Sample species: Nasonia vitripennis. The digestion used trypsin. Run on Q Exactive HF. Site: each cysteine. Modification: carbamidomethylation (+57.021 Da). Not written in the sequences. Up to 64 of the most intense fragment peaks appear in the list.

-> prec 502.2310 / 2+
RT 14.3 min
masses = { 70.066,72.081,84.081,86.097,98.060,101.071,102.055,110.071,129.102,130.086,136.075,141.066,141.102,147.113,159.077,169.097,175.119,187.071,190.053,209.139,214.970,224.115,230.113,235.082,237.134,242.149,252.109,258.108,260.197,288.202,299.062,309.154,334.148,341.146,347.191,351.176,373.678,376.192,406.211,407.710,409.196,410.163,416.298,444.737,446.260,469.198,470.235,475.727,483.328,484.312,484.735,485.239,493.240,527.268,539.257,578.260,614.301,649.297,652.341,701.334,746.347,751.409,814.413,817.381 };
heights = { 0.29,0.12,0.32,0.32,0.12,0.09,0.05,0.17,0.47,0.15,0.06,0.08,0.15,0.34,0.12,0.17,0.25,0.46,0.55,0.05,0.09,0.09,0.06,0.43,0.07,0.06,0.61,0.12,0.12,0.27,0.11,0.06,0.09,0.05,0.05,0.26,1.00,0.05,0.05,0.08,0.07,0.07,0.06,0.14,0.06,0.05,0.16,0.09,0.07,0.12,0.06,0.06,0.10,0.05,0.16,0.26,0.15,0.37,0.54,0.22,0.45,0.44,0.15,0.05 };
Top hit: ADAPAGDQMK, 0.99
Error: +3.4 ppm | Share of listed intensity explained: 39% | Backbone bonds with an ion: 6 of 9 | Organism: Nasonia vitripennis | Neutral mass: 1002.447 Da | Specificity: one end was not made by the enzyme
Peak assignments:
70.066  imm P
84.081  imm K-NH3
101.071  imm Q
129.102  y1-H2O
130.086  y1-NH3
147.113  y1
159.077  a2
187.071  b2
230.113  a3
258.108  b3
341.146  int PAGD
373.678  y7^2+
406.211  y3
409.196  y8^2+
578.260  y5
649.297  y6
746.347  y7
817.381  y8